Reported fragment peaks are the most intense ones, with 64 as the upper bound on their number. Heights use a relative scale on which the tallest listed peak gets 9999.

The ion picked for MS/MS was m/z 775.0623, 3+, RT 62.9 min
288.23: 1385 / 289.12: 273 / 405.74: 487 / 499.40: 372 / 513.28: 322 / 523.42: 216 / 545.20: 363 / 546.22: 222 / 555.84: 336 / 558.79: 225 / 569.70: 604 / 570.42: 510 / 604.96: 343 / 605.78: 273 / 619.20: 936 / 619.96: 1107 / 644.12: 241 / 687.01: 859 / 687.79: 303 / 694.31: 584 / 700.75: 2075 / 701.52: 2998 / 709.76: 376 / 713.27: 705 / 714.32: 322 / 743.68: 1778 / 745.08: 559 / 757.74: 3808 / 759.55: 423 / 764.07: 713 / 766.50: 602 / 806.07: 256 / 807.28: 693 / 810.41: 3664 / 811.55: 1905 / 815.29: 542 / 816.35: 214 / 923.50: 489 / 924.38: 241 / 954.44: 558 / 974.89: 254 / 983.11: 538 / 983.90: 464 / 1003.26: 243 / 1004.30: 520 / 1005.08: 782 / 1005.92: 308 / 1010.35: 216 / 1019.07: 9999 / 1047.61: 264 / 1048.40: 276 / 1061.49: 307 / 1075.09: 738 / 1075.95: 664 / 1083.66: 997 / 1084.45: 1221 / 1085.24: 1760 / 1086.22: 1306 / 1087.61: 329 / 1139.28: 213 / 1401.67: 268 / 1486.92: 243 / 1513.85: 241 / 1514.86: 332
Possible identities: not identified

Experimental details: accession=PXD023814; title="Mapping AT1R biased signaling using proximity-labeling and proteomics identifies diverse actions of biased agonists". In terms of species, the sample is from Homo sapiens. The sample: material: cells (streptavidin-enriched proximity-labeled proteins); genotype: doxycycline-inducible AT1R-APEX overexpression; extract: biotin-streptavidin enrichment; method: TMT multiplexed labeling, Orbitrap. The digestion used trypsin. The peptide ions were fragmented by CID. Fragments were measured at unit resolution, so match them within 0.5 m/z.